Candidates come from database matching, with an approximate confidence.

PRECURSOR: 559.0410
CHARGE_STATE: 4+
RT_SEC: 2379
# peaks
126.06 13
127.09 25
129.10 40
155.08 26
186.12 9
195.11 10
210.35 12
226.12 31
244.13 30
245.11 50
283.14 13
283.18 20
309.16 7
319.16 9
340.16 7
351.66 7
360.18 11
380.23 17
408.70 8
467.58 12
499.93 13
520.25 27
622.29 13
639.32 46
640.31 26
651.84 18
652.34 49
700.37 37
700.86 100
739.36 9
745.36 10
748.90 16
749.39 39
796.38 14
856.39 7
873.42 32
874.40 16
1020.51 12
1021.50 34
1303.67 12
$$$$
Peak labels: {"GP-CO internal": 127.09, "y1-H2O": 129.10, "GP internal": 155.08, "GK internal": 186.12, "PP internal": 195.11, "PQ internal": 226.12, "y2-H2O": 244.13, "y2-NH3": 245.11, "b6-NH3^2": 283.14, "PGK internal": 283.18, "y3": 319.16, "b4-NH3": 340.16, "b8-NH3^2": 360.18, "PPGK internal": 380.23, "b9-NH3^2": 408.70, "y14^3": 467.58, "y15^3": 499.93, "b7-NH3": 622.29, "b7": 639.32, "y13^2": 652.34, "y14^2": 700.86, "y7": 739.36, "y15^2": 749.39, "y8": 796.38, "y10": 1021.50, "y13": 1303.67}
Best hit: GGNKPQGPPPPGKPQGPPPQ(+0.98)GDK
Posterior probability: 0.90
Modified residues: deamidation on Q20; Calculated mass: 2232.1287 Da; Mass error: +2.8 ppm; Explained intensity: 73%; Bond coverage: 8 of 22; Precursor neutral mass: 2232.135 Da; Residues whose order the peaks leave open: G1-G7, P11-K13, P14-Q15, P17-Q20, G21-K23

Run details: The analysed material came from Homo sapiens. Fragmentation was done with HCD.